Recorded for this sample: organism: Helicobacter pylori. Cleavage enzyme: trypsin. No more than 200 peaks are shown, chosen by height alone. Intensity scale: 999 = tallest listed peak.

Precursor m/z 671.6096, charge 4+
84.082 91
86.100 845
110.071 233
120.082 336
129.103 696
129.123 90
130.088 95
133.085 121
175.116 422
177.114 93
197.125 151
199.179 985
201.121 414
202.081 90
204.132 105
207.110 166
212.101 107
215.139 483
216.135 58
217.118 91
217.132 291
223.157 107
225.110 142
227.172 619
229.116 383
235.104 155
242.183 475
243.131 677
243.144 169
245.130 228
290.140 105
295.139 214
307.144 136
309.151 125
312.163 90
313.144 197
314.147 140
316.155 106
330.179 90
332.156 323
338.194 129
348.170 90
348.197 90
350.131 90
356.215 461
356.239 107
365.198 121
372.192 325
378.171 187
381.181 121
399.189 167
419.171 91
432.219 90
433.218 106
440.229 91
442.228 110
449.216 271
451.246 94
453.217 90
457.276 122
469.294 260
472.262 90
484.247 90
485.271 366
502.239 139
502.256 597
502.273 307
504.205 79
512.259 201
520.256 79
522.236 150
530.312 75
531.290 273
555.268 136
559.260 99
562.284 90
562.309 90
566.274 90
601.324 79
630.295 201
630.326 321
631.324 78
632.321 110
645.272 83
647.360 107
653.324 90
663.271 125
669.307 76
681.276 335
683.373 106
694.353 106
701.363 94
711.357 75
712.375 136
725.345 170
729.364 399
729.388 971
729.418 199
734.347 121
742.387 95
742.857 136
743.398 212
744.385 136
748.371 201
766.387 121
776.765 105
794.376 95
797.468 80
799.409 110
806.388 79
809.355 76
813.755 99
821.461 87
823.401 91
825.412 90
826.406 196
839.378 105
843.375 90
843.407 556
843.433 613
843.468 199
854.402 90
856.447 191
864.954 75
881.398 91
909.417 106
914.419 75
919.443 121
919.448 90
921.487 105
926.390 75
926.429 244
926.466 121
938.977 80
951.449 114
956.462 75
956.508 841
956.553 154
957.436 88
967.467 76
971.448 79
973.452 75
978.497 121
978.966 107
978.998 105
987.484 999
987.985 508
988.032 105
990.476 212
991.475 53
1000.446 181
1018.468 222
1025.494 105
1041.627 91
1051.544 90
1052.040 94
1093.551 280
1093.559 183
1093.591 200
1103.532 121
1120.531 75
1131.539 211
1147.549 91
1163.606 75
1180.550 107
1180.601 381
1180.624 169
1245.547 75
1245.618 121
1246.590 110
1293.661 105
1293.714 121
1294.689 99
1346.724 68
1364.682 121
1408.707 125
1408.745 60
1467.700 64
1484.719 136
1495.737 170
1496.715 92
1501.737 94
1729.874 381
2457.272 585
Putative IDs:
1. LLELLKPFSFSDLSHLNPTQLDR: near certain, 99%
Modified residues: none | Elemental formula: C123H195N31O36 | Precursor mass error: -10.7 ppm | Backbone bonds with an ion: 19 of 22 | Order not shown by the fragments: P7-F8, Q20-L21
Fragment matches: 175.12 y1 +R, 290.14 y2 +D, 531.29 y4 +QL, 632.32 y5 +T, 729.39 y6 +P, 365.20 y6(2+), 843.43 y7 +N, 956.51 y8 +L, 1093.56 y9 +H, 1180.60 y10 +S, 1293.71 y11 +L, 647.36 y11(2+), 1408.71 y12 +D, 1495.74 y13 +S, 748.37 y13(2+), 1729.87 y15 +SF, 987.48 y17(2+) +PF, 1051.54 y18(2+) +K, 701.36 y18(3+), 2457.27 y21 +ELL, 227.17 b2 +LL, 356.22 b3 +E, 469.29 b4 +L, 1041.63 b9, 712.38 y6-NH3, 825.41 y7-H2O, 826.41 y7-NH3, 978.50 y17-H2O(2+), 978.97 y17-NH3(2+), 199.18 a2, 314.15 internal PFS-H2O, 332.16 internal PFS, 350.13 internal FSD, 84.08 immonium K-NH3, 110.07 immonium H, 120.08 immonium F, 979.00 y17-H2O(2+) 13C, 987.99 y17(2+) 13C, 1052.04 y18(2+) 13C